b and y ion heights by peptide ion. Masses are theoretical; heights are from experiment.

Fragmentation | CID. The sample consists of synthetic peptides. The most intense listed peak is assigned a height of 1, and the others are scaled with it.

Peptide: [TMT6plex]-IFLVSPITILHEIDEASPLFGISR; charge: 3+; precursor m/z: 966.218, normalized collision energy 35
343.254; 0.13 = b1
346.708; 0.02 = y6++
375.235; 0.02 = y3
432.257; 0.08 = y4
438.751; 0.01 = y8++
474.269; 0.08 = y9++
490.323; 0.13 = b2
579.325; 0.12 = y5
596.304; 0.06 = y11++
603.407; 0.16 = b3
652.846; 0.14 = y12++
692.409; 0.05 = y6
702.475; 0.35 = b4
717.367; 0.05 = y13++
732.463; 0.56 = b11++
785.897; 0.60 = y14++
789.462; 0.89 = y7
796.984; 1.00 = b12++
842.439; 0.18 = y15++
853.526; 0.78 = b13++
876.494; 0.64 = y8
886.560; 0.10 = b6
898.981; 0.10 = y16++
911.040; 0.87 = b14++
947.531; 0.43 = y9
949.505; 0.08 = y17++
975.561; 0.11 = b15++
999.644; 0.11 = b7
1011.080; 0.53 = b16++
1054.573; 0.23 = y19++
1076.573; 0.38 = y10
1098.089; 0.06 = y20++
1100.692; 0.27 = b8
1103.122; 0.02 = b18++
1147.623; 0.04 = y21++
1159.664; 0.18 = b19++
1191.600; 0.43 = y11
1204.165; 0.05 = y22++
1213.776; 0.15 = b9
1233.198; 0.10 = b20++
1261.709; 0.11 = b21++
1277.699; 0.32 = y23++
1304.684; 0.63 = y12
1318.251; 0.16 = b22++
1326.860; 0.50 = b10
1361.767; 0.22 = b23++
1433.727; 0.44 = y13
1570.786; 0.29 = y14
1683.870; 0.08 = y15
1796.954; 0.01 = y16
1821.072; 0.02 = b14

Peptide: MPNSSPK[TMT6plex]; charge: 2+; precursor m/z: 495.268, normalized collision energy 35
229.101; 0.04 = b2
343.143; 0.07 = b3
376.276; 0.07 = y1
381.221; 0.02 = y5++
430.175; 0.31 = b4
473.328; 1.00 = y2
517.208; 0.18 = b5
560.361; 0.20 = y3
647.393; 0.12 = y4
761.435; 0.12 = y5
858.488; 0.02 = y6

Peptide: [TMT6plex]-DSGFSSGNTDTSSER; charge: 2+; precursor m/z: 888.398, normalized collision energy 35
345.197; 0.16 = b1
391.194; 0.02 = y3
432.229; 0.06 = b2
478.226; 0.04 = y4
489.251; 0.07 = b3
579.273; 0.97 = y5
636.319; 0.16 = b4
694.300; 0.05 = y6
723.351; 0.14 = b5
795.348; 0.05 = y7
810.383; 0.10 = b6
867.405; 0.08 = b7
909.391; 0.03 = y8
966.412; 0.10 = y9
981.448; 0.11 = b8
1053.444; 0.11 = y10
1082.495; 0.06 = b9
1140.476; 0.16 = y11
1197.522; 1.00 = b10
1287.545; 0.05 = y12
1298.570; 0.06 = b11
1344.566; 0.11 = y13
1385.602; 0.04 = b12
1431.598; 0.30 = y14
1472.634; 0.02 = b13
1601.677; 0.16 = b14

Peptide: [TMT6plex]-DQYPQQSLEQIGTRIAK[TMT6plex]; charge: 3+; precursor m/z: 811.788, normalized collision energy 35
345.197; 0.19 = b1
358.753; 0.01 = y4++
376.276; 0.14 = y1
409.276; 0.01 = y5++
437.787; 0.01 = y6++
447.313; 0.08 = y2
473.256; 0.23 = b2
494.329; 0.03 = y7++
558.359; 0.22 = y8++
560.397; 0.10 = y3
622.880; 0.03 = y9++
636.319; 0.43 = b3
679.422; 0.07 = y10++
716.498; 0.08 = y4
722.938; 0.12 = y11++
733.372; 0.06 = b4
786.967; 0.12 = y12++
817.546; 0.01 = y5
850.996; 0.02 = y13++
861.430; 0.10 = b5
874.567; 0.10 = y6
899.523; 1.00 = y14++
937.484; 0.09 = b14++
981.055; 0.28 = y15++
987.651; 0.08 = y7
989.489; 0.09 = b6
994.026; 0.03 = b15++
1029.545; 0.08 = b16++
1045.084; 0.26 = y16++
1076.521; 0.09 = b7
1115.710; 0.06 = y8
1189.605; 0.07 = b8
1244.752; 0.03 = y9
1318.648; 0.06 = b9
1444.869; 0.02 = y11
1446.706; 0.03 = b10
1559.790; 0.02 = b11

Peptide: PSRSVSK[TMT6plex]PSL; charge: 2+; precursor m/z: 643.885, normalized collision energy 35
185.092; 0.01 = b2
219.134; 0.02 = y2
316.187; 0.16 = y3
341.193; 0.18 = b3
380.742; 0.02 = y5++
428.225; 0.07 = b4
430.276; 0.01 = y6++
473.792; 0.03 = y7++
486.295; 1.00 = b7++
527.294; 0.10 = b5
534.822; 0.11 = b8++
551.843; 0.22 = y8++
578.338; 0.42 = b9++
595.359; 0.26 = y9++
614.326; 0.14 = b6
673.445; 0.18 = y4
760.477; 0.35 = y5
859.545; 0.18 = y6
946.577; 0.60 = y7
971.584; 0.11 = b7

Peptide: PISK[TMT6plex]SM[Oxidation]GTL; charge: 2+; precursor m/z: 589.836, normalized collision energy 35
211.144; 0.16 = b2
233.150; 0.02 = y2
290.171; 0.02 = y3
298.176; 0.12 = b3
328.221; 0.08 = b4++
371.737; 0.06 = b5++
437.206; 0.06 = y4
441.252; 0.01 = y6++
445.254; 0.46 = b6++
473.765; 0.11 = b7++
484.768; 0.26 = y7++
524.238; 0.99 = y5
541.310; 0.24 = y8++
655.434; 0.75 = b4
742.466; 0.35 = b5
881.496; 0.19 = y6
889.501; 0.09 = b6
946.523; 0.02 = b7
968.528; 1.00 = y7
1081.612; 0.02 = y8

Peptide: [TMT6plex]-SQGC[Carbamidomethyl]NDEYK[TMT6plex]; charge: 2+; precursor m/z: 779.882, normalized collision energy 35
317.202; 0.12 = b1
376.276; 0.17 = y1
445.261; 0.11 = b2
502.282; 0.14 = b3
539.339; 0.37 = y2
662.313; 0.08 = b4
668.382; 0.76 = y3
783.409; 0.04 = y4
891.383; 1.00 = b6
897.452; 0.06 = y5
1020.425; 0.37 = b7
1057.482; 0.10 = y6
1114.504; 0.35 = y7
1183.489; 0.29 = b8
1242.562; 0.07 = y8